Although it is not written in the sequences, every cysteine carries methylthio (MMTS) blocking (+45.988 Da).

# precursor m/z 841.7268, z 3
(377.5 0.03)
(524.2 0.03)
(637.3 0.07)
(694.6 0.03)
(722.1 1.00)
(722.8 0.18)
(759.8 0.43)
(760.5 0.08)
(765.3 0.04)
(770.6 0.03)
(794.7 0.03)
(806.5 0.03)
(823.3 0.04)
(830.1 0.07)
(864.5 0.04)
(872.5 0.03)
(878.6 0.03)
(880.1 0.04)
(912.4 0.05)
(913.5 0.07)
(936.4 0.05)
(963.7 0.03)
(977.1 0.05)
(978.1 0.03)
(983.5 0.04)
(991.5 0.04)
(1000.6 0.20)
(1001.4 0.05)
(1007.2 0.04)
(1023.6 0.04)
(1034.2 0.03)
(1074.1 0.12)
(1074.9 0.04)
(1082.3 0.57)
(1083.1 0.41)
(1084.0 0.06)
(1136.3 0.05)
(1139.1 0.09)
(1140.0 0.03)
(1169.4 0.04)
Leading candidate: VSYTEDQLAEFQEAFQLFDSR
Reliability: 90%
Other possibilities: none
Molecular formula: C113H163N27O39 | Calculated monoisotopic mass: 2522.1601 Da | Intensity explained: 16% | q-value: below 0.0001 | Protein: EF-hand domain-containing protein (BEMITA_LOCUS14261, A0A9P0C7D8) | Organism: Bemisia tabaci
Marked peaks: y4 (524.2) | y5 (637.3) | y6 (765.3) | y7 (912.4) | y8 (983.5) | b7 (823.3) | b8 (936.4) | b14^2 (806.5) | b17^2 (1000.6) | b18^2 (1074.1) | b17-H2O^2 (991.5)

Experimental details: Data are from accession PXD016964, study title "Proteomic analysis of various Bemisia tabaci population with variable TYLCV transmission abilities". The analysed material came from Bemisia tabaci. Experimental condition: material: whole adult insects; medium: cotton seedlings. Protease used: trypsin. Spectrometer: LTQ Orbitrap Velos. The fragment scans are low resolution (about ±0.5 m/z).